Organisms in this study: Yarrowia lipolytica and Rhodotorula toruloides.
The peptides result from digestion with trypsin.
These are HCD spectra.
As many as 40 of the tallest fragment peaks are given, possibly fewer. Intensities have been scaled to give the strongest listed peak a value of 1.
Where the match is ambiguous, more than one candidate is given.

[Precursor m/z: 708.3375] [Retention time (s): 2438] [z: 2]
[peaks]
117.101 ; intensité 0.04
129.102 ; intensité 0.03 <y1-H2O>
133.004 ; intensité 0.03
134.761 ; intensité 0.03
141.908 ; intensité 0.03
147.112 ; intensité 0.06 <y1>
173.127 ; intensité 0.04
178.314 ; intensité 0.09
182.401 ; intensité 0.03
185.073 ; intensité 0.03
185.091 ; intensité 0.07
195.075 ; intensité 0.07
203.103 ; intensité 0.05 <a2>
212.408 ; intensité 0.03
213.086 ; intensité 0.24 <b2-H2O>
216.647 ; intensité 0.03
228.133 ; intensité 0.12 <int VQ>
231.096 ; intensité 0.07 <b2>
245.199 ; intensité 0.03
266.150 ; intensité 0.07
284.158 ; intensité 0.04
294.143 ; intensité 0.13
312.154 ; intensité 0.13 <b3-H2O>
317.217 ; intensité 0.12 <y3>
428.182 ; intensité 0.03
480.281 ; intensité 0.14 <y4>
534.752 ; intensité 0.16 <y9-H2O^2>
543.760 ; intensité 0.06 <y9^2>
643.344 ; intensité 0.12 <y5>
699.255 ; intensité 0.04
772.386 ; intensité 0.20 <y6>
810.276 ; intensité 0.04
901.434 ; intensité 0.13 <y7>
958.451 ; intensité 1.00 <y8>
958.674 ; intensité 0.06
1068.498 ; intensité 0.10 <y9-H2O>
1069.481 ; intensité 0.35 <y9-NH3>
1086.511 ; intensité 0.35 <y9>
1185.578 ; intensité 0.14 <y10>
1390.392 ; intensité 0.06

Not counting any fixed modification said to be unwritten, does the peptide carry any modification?
None to report.

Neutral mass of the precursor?
1414.660 Da, i.e. (m/z − 1.00728) × 2.

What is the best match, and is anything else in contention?
ETVQGEEYYGIK
Posterior probability: 99%